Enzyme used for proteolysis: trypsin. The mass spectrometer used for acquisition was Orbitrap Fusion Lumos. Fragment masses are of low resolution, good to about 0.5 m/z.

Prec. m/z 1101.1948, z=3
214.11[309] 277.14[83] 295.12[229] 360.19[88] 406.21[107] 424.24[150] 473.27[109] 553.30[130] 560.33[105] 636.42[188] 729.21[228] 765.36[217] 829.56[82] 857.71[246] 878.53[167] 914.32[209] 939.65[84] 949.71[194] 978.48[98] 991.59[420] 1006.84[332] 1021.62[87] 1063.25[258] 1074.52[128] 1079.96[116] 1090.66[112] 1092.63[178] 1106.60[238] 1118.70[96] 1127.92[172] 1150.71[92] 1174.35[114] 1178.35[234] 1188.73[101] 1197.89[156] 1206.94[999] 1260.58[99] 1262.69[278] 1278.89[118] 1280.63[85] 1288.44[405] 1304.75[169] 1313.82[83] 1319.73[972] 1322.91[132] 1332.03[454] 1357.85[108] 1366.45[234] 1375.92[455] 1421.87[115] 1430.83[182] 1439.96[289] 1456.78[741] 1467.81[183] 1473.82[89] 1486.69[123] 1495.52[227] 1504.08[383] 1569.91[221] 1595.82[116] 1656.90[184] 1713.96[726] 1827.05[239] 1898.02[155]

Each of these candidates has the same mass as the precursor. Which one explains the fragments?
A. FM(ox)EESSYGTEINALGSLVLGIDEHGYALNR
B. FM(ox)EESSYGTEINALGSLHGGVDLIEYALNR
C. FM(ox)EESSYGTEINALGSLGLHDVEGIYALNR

B.

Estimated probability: 0.99
Peak annotations: 473.27 = y4, 636.42 = y5, 765.36 = y6, 878.53 = y7, 991.59 = y8, 1106.60 = y9, 1262.69 = y11, 1319.73 = y12, 1456.78 = y13, 1569.91 = y14, 1656.90 = y15, 1713.96 = y16, 857.71 = y16^2, 1827.05 = y17, 914.32 = y17^2, 1898.02 = y18, 949.71 = y18^2, 1006.84 = y19^2, 1063.25 = y20^2, 1127.92 = y21^2, 1178.35 = y22^2, 1206.94 = y23^2, 1288.44 = y24^2, 1332.03 = y25^2, 1439.96 = y27^2, 1504.08 = y28^2, 295.12 = b2, 424.24 = b3, 1188.73 = y10-NH3, 1118.70 = y21-H2O^2, 1197.89 = y23-H2O^2, 1322.91 = y25-H2O^2, 1366.45 = y26-H2O^2, 1430.83 = y27-H2O^2, 277.14 = b2-H2O, 406.21 = b3-H2O, 553.30 = b4 or y15^3, 1260.58 = b24-NH3^2 or b24-H2O^2